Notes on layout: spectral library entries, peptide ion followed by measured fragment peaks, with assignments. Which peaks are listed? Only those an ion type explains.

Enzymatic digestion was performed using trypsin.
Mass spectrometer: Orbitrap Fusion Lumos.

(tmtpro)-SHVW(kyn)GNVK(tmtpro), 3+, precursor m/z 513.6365
529.305 [100][b2] 451.320 [86][y1] 265.156 [54][b2^2+] 392.247 [52][b1]
110.071 [28][imm H] 721.453 [25][y4] 501.310 [24][a2] 550.388 [22][y2]
664.428 [21][y3] 511.294 [16][b2-H2O] 305.214 [15][cleaved tag] 628.373 [14][b3]
600.382 [11][a3] 409.727 [7][b4^2+] 438.239 [5][b5^2+] 256.151 [5][b2-H2O^2+]
Posterior probability: 90%

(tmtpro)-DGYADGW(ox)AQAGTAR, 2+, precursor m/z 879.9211
933.449 [100][y9] 1339.595 [55][y13] 826.388 [30][b5] 420.239 [17][b1]
870.913 [17][prec-H2O^2+] 883.409 [14][b6] 674.354 [10][y7] 640.327 [9][b3]
475.262 [9][y5] 1119.512 [8][y11] 175.119 [8][y1] 1085.485 [8][b7]
Posterior probability: 90%

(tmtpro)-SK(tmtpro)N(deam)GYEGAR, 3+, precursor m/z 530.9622
652.302 [100][y6] 303.176 [29][y3] 175.118 [24][y1] 470.290 [20][b3^2+]
673.364 [14][b7^2+] 580.330 [12][b5^2+] 644.854 [11][b6^2+] 498.802 [10][b4^2+]
305.214 [5][cleaved tag] 229.129 [3][y2-NH3] 524.957 [3][prec-H2O^3+] 412.776 [3][b2^2+]
Posterior probability: 99%

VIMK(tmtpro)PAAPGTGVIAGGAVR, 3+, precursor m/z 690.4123
1054.596 [100][y12] 305.214 [56][cleaved tag] 1294.725 [50][y15 M+1] 564.348 [50][int MK(tmtpro)]
1293.725 [50][y15] 213.159 [36][b2] 185.164 [31][a2] 643.386 [28][y7]
776.499 [27][b4] 240.134 [23][int PAA] 169.097 [23][int PA] 799.475 [22][y9]
530.304 [21][y6] 527.803 [18][y12^2+] 957.548 [17][y11] 677.430 [17][int IMK(tmtpro)]
1125.638 [13][y13] 412.219 [12][int PGTGV] 459.265 [11][y5] 900.523 [10][y10]
672.432 [9][int K(tmtpro)PAA] 1015.631 [8][b7] 518.796 [8][y12-H2O^2+] 525.303 [7][int PGTGVI]
742.454 [7][y8]
Posterior probability: 99%